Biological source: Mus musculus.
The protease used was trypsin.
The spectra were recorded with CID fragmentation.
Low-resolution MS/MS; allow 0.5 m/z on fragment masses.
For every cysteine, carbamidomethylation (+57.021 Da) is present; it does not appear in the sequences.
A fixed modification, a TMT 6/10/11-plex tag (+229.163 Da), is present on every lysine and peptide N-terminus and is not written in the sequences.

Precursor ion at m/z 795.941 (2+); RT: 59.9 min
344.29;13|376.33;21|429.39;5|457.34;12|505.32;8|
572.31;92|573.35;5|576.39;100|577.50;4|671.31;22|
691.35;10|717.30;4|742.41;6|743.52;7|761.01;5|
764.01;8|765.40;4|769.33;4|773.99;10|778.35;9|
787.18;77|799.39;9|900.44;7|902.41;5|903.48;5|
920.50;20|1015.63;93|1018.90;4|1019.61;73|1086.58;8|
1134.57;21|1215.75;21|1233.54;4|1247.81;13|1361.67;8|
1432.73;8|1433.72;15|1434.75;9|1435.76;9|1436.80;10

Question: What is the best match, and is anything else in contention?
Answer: NLDVQTDAEK (0.99)

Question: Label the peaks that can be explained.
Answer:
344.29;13 [b1]|376.33;21 [y1]|429.39;5 [a2]|457.34;12 [b2]|505.32;8 [y2]|
572.31;92 [b3]|573.35;5 [b3 13C]|576.39;100 [y3]|577.50;4 [y3 13C]|671.31;22 [b4]|
691.35;10 [y4]|717.30;4 [?]|742.41;6 [?]|743.52;7 [?]|761.01;5 [?]|
764.01;8 [?]|765.40;4 [?]|769.33;4 [?]|773.99;10 [?]|778.35;9 [?]|
787.18;77 [precursor-H2O²⁺]|799.39;9 [b5]|900.44;7 [b6]|902.41;5 [y6-H2O]|903.48;5 [y6-NH3]|
920.50;20 [y6]|1015.63;93 [b7]|1018.90;4 [?]|1019.61;73 [y7]|1086.58;8 [b8]|
1134.57;21 [y8]|1215.75;21 [b9]|1233.54;4 [?]|1247.81;13 [y9]|1361.67;8 [?]|
1432.73;8 [?]|1433.72;15 [?]|1434.75;9 [?]|1435.76;9 [?]|1436.80;10 [?]